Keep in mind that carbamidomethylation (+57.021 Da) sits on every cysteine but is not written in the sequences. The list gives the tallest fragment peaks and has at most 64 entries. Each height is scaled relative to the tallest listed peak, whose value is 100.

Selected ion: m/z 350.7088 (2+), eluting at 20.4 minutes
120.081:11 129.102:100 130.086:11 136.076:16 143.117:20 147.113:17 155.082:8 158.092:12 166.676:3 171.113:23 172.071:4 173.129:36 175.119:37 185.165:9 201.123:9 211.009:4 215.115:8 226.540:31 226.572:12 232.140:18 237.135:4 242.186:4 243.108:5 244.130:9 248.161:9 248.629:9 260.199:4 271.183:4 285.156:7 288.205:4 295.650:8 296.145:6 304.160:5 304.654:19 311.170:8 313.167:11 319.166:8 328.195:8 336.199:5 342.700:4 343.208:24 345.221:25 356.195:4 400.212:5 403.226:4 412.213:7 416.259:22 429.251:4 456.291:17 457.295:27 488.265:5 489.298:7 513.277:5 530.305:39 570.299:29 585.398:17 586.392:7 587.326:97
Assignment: LGNALGR
Confidence: near certain, 99%
Modifications: none | Theoretical neutral mass: 699.4028 Da | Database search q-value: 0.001 | From protein: Phosphoglucosamine mutase (glmM, A0ABX5QRN7) | Protein positions: 25-31 | Species: Fervidobacterium changbaicum | Order not fixed by the main ion series: none
Matched peaks: 143.117 = a2, 158.092 = y1-NH3, 171.113 = b2, 172.071 = GN internal, 175.119 = y1, 215.115 = y2-NH3, 232.140 = y2, 243.108 = GNA internal, 285.156 = b3, 328.195 = y3-NH3, 345.221 = y3, 356.195 = b4, 416.259 = y4, 513.277 = y5-NH3, 530.305 = y5, 570.299 = y6-NH3, 587.326 = y6

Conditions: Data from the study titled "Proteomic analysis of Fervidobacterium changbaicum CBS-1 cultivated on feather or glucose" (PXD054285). The sample material stems from Fervidobacterium changbaicum. Recorded for this sample: strain: CBS-1; genome: CP026721. The proteins were cleaved with trypsin. Instrument = Orbitrap Exploris 480.